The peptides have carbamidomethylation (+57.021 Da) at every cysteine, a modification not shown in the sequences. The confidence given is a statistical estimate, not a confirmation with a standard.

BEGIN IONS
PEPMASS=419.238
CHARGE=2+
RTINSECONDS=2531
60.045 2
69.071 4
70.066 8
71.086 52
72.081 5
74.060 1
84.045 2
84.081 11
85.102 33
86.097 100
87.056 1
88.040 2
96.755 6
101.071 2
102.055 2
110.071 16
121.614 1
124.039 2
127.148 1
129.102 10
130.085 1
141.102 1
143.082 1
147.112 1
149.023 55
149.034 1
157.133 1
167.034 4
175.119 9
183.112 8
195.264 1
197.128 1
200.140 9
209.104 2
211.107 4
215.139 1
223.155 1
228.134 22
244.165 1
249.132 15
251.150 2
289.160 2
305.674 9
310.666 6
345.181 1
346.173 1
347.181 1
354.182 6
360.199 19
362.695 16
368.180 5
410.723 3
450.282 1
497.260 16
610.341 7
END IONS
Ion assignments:
86.097	Imm-L/I
87.056	Imm-N
110.071	Imm-H
175.119	y1
200.140	a2
209.104	internal-HA
211.107	b2-17
223.155	internal-LH-28
228.134	b2
249.132	y4(2+)
251.150	internal-LH
289.160	y2
305.674	y5(2+)
354.182	y6-17(2+)
360.199	y3
362.695	y6(2+)
410.723	prec-17(2+)
497.260	y4
610.341	y5
Likeliest peptide: INLHANR (confident)
Modified residues: none
Chemical formula: C35H60N14O10
Calculated mass: 836.4617 Da
Matched intensity: 52%
Bond coverage: 6 of 6
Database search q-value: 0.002
Measured neutral mass: 836.461 Da
Residues whose order the peaks leave open: none

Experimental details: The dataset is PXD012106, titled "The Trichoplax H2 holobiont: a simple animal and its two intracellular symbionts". Biological source: Trichoplax sp. H2. The enzyme used for digestion was trypsin. MS instrument: Q Exactive | fragmentation: HCD.